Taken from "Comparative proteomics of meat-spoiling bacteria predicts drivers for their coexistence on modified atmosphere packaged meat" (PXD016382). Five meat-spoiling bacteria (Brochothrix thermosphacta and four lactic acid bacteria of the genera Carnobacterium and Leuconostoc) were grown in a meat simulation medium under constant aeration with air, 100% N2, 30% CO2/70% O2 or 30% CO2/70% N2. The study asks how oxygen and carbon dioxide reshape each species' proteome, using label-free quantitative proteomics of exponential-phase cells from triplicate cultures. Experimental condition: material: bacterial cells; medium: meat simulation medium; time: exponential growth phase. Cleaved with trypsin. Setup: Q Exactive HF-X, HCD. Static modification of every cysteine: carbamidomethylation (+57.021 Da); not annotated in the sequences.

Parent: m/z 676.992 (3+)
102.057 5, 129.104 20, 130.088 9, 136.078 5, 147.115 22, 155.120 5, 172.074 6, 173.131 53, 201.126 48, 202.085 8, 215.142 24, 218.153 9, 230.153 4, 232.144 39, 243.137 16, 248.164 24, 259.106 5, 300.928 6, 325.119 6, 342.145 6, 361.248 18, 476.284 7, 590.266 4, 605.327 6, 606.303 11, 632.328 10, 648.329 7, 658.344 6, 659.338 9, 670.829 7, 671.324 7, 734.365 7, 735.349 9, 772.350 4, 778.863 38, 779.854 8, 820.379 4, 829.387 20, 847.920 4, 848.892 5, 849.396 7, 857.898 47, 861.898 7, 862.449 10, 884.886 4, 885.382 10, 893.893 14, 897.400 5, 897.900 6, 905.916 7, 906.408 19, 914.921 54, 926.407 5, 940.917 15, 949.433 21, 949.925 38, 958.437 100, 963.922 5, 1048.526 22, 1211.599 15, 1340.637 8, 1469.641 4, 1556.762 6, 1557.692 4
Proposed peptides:
* ISNGTSEEYGEKEEDLTK (near certain, 99%)
Monoisotopic mass: 2027.9171 Da | Intensity explained: 75% | Source protein: Bacteriocin transport accessory protein (BTBSAS_310005, A0A2X0S3K6) | Residues: 158-175 | Species: Brochothrix thermosphacta | Neutral mass: 2027.954 Da | Order taken from the database: G10-K12
Annotated peaks:
147.115	y1
248.164	y2
361.248	y3
476.284	y4
605.327	y5
734.365	y6
1048.526	y9
1211.599	y10
606.303	y10^2
1340.637	y11
670.829	y11^2
735.349	y12^2
778.863	y13^2
829.387	y14^2
857.898	y15^2
914.921	y16^2
958.437	y17^2
201.126	b2
129.104	y1-H2O
130.088	y1-NH3
230.153	y2-H2O
820.379	y14-H2O^2
848.892	y15-H2O^2
849.396	y15-NH3^2
905.916	y16-H2O^2
906.408	y16-NH3^2
949.433	y17-H2O^2
949.925	y17-NH3^2
173.131	a2
172.074	int(NG)
202.085	int(SN)
215.142	int(LT)
259.106	int(SNG)
102.057	Imm-E
136.078	Imm-Y
671.324	y11^2+i